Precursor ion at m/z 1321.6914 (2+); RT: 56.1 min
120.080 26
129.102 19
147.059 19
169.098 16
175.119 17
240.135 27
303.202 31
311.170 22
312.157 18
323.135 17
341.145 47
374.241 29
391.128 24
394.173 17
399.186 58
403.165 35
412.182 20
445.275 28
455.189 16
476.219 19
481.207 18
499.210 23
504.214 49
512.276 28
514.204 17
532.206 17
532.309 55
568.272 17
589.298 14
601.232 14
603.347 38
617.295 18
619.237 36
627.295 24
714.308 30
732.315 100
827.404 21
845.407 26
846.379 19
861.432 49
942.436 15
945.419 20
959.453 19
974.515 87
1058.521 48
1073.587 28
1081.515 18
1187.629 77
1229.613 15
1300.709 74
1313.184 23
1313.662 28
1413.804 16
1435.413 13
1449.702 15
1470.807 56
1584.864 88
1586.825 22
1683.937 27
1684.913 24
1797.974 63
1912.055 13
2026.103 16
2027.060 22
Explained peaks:
303.202 → y_3
374.241 → y_4
445.275 → y_5
532.309 → y_6
603.347 → y_7
861.432 → y_9
974.515 → y_10
1073.587 → y_11
1187.629 → y_12
1300.709 → y_13
1413.804 → y_14
1470.807 → y_15
1584.864 → y_16
1683.937 → y_17
1797.974 → y_18
2026.103 → y_20
504.214 → b_4
617.295 → b_5
732.315 → b_6
845.407 → b_7
959.453 → b_8
1058.521 → b_9
129.102 → y_1-18
312.157 → b_3-18
714.308 → b_6-18
827.404 → b_7-18
942.436 → b_8-17
476.219 → a_4
589.298 → a_5
1313.184 → precursor-17(2+)
391.128 → int SEC[Propionamide]
403.165 → int C[Propionamide]ID
532.206 → int EC[Propionamide]ID
Rank 1: ISEC[Propionamide]IDINVNGLLNVLEEASAAGVK
Estimated probability: 75%

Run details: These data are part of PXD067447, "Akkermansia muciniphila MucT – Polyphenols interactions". The sample was obtained from Akkermansia muciniphila ATCC BAA-835. Sample conditions: strain: MucT (ATCC BAA-835); material: cells; medium: basal medium; treatment: vehicle control; time: 12 h. The protein sample was treated with trypsin for digestion. Instrument and fragmentation method: Orbitrap Exploris 480, HCD.